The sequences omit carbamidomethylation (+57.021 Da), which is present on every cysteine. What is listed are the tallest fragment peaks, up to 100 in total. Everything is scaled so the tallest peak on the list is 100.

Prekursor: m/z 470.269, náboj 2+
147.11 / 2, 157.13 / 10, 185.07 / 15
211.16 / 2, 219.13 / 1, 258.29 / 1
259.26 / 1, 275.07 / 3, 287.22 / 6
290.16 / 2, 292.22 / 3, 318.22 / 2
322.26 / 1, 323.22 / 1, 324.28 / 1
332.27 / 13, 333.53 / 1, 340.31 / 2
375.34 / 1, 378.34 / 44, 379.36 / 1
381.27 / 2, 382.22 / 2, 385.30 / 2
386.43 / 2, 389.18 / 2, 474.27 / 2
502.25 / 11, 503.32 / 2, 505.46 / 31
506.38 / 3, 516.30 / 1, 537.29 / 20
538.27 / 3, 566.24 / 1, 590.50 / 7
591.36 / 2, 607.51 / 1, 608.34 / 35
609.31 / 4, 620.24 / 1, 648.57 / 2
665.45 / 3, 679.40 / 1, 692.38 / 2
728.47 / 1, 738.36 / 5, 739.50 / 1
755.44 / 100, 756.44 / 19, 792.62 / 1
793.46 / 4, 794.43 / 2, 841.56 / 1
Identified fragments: y2 +QK 275.07, y4 +VY 537.29, y5 +A 608.34, y6 +F 755.44, y6^2+ 378.34, b2 +AL 185.07, b3 +F 332.27, b5 +AV 502.25, b6 +Y 665.45, b7 +Q 793.46, y6-NH3 738.36, b4-H2O 385.30, a2 157.13, a5 474.27, b5 M+1 503.32, y4 M+1 538.27, y5 M+1 609.31, y6-NH3 M+1 739.50, y6 M+1 756.44, b7 M+1 794.43
Top candidate: ALFAVYQK [almost certain, 99%]
PTMs: none | Elemental formula: C46H70N10O11 | Backbone bonds with an ion: 6 of 7 | Protein match: Thiamine pyrimidine synthase (B9G79_09005, A0A1Z3N893) | Residues: 99-106 | Observed mass: 938.523 Da

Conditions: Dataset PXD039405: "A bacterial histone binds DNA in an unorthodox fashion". Conditions of this sample: organism: Bdellovibrio bacteriovorus; material: cells; extract: sucrose gradient top fraction (soluble cytosolic proteins); method: LTQ Orbitrap Velos, CID, 120 min stepped gradient. The protease here was trypsin. Ion dissociation was performed by CID. Low-resolution MS/MS; allow 0.5 m/z on fragment masses.